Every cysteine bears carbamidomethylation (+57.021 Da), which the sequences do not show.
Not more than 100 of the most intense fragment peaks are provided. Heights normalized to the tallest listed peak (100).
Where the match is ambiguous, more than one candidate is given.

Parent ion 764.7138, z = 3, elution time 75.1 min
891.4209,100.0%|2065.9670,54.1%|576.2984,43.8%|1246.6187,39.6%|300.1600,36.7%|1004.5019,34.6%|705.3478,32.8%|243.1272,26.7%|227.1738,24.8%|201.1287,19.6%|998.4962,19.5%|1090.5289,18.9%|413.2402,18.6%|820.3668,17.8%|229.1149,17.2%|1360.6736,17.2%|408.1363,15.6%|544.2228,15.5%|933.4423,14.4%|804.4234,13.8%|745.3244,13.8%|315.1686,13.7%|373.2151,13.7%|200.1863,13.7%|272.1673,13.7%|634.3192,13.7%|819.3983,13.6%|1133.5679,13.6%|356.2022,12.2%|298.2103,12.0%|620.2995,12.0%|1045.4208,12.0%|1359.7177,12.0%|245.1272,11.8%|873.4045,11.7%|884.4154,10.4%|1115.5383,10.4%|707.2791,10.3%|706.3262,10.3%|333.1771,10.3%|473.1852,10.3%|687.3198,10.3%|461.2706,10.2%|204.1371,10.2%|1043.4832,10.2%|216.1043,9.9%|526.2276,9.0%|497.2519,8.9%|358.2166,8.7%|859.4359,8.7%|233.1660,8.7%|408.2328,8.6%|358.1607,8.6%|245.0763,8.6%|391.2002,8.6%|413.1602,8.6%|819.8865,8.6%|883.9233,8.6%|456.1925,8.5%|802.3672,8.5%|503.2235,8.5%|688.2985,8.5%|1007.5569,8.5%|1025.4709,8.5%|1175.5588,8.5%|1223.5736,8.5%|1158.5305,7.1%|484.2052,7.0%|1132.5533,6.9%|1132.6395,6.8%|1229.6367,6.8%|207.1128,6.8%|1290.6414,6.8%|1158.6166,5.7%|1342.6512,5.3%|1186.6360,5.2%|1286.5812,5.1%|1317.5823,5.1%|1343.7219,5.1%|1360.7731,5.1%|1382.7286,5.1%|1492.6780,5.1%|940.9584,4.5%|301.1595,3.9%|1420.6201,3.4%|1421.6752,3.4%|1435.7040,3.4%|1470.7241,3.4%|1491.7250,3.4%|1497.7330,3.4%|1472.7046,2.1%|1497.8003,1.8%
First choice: LLADLEDYLNQLWEDKEGK
Match probability: 99%
Monoisotopic mass: 2291.1321 Da
Share of listed intensity explained: 44%
Bonds covered: 15 of 18
Source protein: Eukaryotic translation initiation factor 3 subunit C (EIF3C, A0A8C7PLE1)
Location: 109-127
Species: Oncorhynchus mykiss
Order not shown by the fragments: D7-Y8, G18-K19
Annotation:
891.42  y7
2065.97  y17
576.30  y5
1246.62  y10
1004.50  y8
705.35  y6
227.17  b2
413.24  b4
933.44  b8
315.17  y3-H2O
819.40  y13^2+
298.21  b3
873.40  y7-H2O
1115.54  y9-NH3
333.18  y3
473.19  DLED internal
687.32  y6-H2O
461.27  y4
204.14  y2
358.16  DLE internal
245.08  ED internal
391.20  YLN internal
883.92  y14^2+
1132.55  y9
1342.65  y11-NH3

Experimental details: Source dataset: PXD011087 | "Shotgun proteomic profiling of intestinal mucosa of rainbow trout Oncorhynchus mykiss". Sample organism: Oncorhynchus mykiss. The digestion used trypsin. Instrument = TripleTOF 5600.